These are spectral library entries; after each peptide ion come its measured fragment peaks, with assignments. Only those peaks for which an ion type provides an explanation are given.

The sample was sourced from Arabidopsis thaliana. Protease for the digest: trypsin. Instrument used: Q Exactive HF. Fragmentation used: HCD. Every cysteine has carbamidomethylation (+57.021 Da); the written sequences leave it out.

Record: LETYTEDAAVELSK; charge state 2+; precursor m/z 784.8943
102.06 | 142 (immonium E)
129.10 | 162 (y1-18)
136.08 | 326 (immonium Y)
147.11 | 130 (y1)
187.07 | 64 (int. DA)
201.12 | 51 (int. LS)
215.14 | 792 (a2)
234.14 | 259 (y2)
237.12 | 453 (int. TY-28)
243.13 | 999 (b2)
258.11 | 519 (int. DAA)
265.12 | 182 (int. TY)
326.17 | 250 (b3-18)
344.18 | 343 (b3)
347.23 | 197 (y3)
476.27 | 311 (y4)
575.34 | 63 (y5)
646.38 | 77 (y6)
654.82 | 128 (y12-18(2+))
717.42 | 185 (y7)
775.88 | 124 (p-18(2+))
776.38 | 153 (p-17(2+))
832.44 | 228 (y8)
961.48 | 327 (y9)
1062.53 | 773 (y10)
1225.59 | 287 (y11)
1326.64 | 445 (y12)
Probability: 0.90

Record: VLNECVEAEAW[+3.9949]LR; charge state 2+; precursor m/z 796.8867
133.04 | 77 (immonium C(cam))
175.12 | 279 (y1)
185.17 | 695 (a2)
213.16 | 488 (b2)
216.10 | 106 (int. NE-28)
226.08 | 64 (int. NE-18)
228.14 | 61 (int. LN)
244.09 | 344 (int. NE)
260.11 | 57 (int. CV)
288.20 | 117 (y2)
290.08 | 58 (int. EC)
327.20 | 306 (b3)
404.12 | 273 (int. NEC)
456.25 | 193 (b4)
478.28 | 186 (y3)
549.31 | 364 (y4)
616.28 | 50 (b5)
678.36 | 340 (y5)
749.39 | 532 (y6)
860.42 | 58 (y7-18)
878.43 | 999 (y7)
977.51 | 720 (y8)
1137.53 | 785 (y9)
1266.57 | 365 (y10)
1380.61 | 461 (y11)
Probability: 0.90

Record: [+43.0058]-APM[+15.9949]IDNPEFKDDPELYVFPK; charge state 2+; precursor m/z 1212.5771
129.10 | 108 (y1-18)
130.09 | 41 (y1-17)
147.11 | 124 (y1)
226.15 | 150 (y2-18)
227.10 | 53 (int. PE)
244.17 | 999 (y2)
245.10 | 137 (int. PM[+15.9949])
358.18 | 121 (int. PM[+15.9949]I)
359.14 | 48 (b3)
391.23 | 678 (y3)
473.21 | 194 (int. PM[+15.9949]ID)
490.30 | 150 (y4)
587.25 | 273 (b5)
653.37 | 136 (y5)
749.39 | 44 (y12(2+))
766.45 | 63 (y6)
862.44 | 105 (y14(2+))
919.45 | 123 (y15(2+))
992.55 | 525 (y8)
1155.56 | 447 (y19(2+))
1204.07 | 226 (p-17(2+))
1222.60 | 114 (y10)
1350.70 | 63 (y11)
1432.60 | 78 (b12)
1497.76 | 61 (y12)
1723.87 | 141 (y14)
Probability: 0.85